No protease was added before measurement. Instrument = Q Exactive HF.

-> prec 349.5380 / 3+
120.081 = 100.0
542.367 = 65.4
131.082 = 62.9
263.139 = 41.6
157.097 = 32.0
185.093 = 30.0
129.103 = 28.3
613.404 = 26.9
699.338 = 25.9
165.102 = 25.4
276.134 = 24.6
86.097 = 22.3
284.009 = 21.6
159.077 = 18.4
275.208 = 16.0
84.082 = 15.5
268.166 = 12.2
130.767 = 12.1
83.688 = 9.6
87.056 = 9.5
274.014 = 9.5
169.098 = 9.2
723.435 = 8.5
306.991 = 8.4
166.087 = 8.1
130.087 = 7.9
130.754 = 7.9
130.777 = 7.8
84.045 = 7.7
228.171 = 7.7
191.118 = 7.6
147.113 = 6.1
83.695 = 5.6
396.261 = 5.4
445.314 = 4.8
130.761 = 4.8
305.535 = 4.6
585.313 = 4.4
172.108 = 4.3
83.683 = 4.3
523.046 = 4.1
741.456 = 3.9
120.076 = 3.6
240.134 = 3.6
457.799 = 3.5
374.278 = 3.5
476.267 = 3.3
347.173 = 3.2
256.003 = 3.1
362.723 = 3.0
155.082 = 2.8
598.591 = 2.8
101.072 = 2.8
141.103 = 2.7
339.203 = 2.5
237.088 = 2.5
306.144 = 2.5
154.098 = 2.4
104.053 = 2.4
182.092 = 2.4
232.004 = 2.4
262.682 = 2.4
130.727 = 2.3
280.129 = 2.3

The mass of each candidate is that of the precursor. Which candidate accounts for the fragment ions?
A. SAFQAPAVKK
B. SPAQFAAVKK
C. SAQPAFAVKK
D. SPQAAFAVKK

Candidate A: SAFQAPAVKK. b and y ion matches: 9 for A, 5 for B, 5 for C and 5 for D.

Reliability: very high, 99%
Assignments:
imm Q-NH3	84.045
imm K-NH3	84.082
imm Q	101.072
imm F	120.081
y1-H2O	129.103
y1-NH3	130.087
a2	131.082
y1	147.113
b2	159.077
int(APA)	240.134
int(PAV)	268.166
y2	275.208
b3	306.144
int(APAV)	339.203
int(AFQ)	347.173
y7-NH3++	362.723
y3	374.278
int(PAVK)	396.261
y4	445.314
y5	542.367
y6	613.404
y7	741.456